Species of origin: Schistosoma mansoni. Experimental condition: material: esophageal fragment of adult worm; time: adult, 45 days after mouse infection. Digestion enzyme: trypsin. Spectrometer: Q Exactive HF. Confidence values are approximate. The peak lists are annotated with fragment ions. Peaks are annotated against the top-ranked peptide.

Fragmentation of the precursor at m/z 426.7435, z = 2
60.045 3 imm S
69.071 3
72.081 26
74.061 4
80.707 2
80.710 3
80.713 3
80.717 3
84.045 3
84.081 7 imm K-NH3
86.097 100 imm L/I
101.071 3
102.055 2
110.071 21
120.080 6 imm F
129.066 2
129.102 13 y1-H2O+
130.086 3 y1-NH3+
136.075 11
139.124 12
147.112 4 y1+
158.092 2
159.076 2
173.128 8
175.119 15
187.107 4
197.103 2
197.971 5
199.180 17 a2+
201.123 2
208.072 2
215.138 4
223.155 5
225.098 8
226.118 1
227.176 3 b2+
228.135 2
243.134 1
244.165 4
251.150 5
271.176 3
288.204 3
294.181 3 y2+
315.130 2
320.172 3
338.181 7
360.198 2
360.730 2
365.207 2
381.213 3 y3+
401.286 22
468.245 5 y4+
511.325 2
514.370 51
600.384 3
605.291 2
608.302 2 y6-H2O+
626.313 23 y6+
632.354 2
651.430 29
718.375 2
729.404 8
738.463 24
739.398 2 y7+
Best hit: IISASSFK
Estimated probability: 0.99
Modifications: none; Molecular formula: C39H65N9O12; Calculated monoisotopic mass: 851.4753 Da; Precursor mass error: -3.3 ppm; Share of listed intensity explained: 37%; Cleavages seen: 6 of 7; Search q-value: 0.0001; Precursor neutral mass: 851.472 Da; Order not fixed by the main ion series: S3-A4
Probable second peptide in the scan: ISHLLLR (2+, m/z 426.28): y1+ (175.119), b2+ (201.123), y2+ (288.204), b3+ (338.181), y3+ (401.286), y4+ (514.370), y5+ (651.430), y6+ (738.463)